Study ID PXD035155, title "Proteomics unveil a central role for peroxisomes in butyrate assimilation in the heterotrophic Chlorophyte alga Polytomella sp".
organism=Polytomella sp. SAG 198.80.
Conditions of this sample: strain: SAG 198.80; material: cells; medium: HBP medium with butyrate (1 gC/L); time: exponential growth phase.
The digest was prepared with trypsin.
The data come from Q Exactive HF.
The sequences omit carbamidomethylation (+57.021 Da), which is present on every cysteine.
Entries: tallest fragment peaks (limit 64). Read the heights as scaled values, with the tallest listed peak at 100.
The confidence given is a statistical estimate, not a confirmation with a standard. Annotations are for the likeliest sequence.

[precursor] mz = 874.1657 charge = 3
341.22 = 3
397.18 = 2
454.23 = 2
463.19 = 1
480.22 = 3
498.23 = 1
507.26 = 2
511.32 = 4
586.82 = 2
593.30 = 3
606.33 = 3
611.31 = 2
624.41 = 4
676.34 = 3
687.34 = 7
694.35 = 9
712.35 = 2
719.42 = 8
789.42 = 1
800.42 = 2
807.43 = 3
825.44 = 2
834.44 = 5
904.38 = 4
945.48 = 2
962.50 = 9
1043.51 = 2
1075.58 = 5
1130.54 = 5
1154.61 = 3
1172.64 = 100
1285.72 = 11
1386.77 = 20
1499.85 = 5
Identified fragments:
y(4)	507.26
y(5)	606.33
y(6)	719.42
y(7)	834.44
y(8)	962.50
y(9)	1075.58
y(10)	1172.64
y(10)++	586.82
y(11)	1285.72
y(12)	1386.77
y(13)	1499.85
b(3)	341.22
b(5)	511.32
b(6)	624.41
y(8)-NH3	945.48
PGGNA internal	397.18
PLQD internal	454.23
PGGNAT internal	498.23
Plausible peptides:
* LVQIGIPGGNATITLPLQDIVFGQR (0.99)
Monoisotopic mass: 2619.4748 Da | Backbone bonds with an ion: 13 of 24 | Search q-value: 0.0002 | Protein match: Alcohol dehydrogenase-like C-terminal domain-containing protein (PPAR00522_LOCUS15429, A0A7S0V6N0) | Precursor neutral mass: 2619.475 Da | Order not fixed by the main ion series: L1-Q3, I4-G5, P7-T12, F22-R25
Likely also present: YPQEWAEFSQLISNELPAGWEK (3+, m/z 874.76): y(6) 687.34, y(7) 800.42, b(7) 904.38, y(9) 1043.51, y(10) 1130.54